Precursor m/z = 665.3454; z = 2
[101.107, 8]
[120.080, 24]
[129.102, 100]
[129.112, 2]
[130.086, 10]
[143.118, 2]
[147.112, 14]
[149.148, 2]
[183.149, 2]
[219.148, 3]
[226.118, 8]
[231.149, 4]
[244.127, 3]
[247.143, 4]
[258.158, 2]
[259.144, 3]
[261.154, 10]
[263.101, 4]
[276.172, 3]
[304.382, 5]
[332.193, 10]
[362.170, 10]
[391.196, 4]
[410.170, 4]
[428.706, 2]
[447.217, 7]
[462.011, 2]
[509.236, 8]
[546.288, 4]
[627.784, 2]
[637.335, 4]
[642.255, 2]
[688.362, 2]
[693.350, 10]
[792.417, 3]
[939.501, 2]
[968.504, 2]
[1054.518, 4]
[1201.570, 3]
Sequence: KFDFVFVDANK
Est. probability: 0.99
Precursor mass error: -0.2 ppm; Explained intensity: 88%; Stretches of unproven order: none
What each peak is:
- 101.107: a1+
- 120.080: imm(F)
- 129.102: y1-H2O+
- 130.086: y1-NH3+
- 147.112: y1+
- 219.148: internal FV-CO
- 244.127: y2-NH3+
- 247.143: internal FV
- 258.158: b2-H2O+
- 259.144: b2-NH3+
- 261.154: y2+
- 263.101: internal FD
- 276.172: b2+
- 332.193: y3+
- 362.170: internal DFV
- 391.196: b3+
- 410.170: internal FDF
- 447.217: y4+
- 509.236: internal FDFV
- 546.288: y5+
- 637.335: b5+
- 693.350: y6+
- 792.417: y7+
- 939.501: y8+
- 1054.518: y9+
- 1201.570: y10+

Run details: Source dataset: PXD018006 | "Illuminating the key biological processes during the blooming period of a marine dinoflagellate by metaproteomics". Organism(s): Prorocentrum donghaiense. Sample details: material: cells (field phytoplankton); setting: coastal sea, dinoflagellate bloom area; extract: tryptic peptides, high-pH reversed-phase fraction. The digesting enzyme was trypsin. Acquisition details: instrument Q Exactive HF, fragmentation HCD.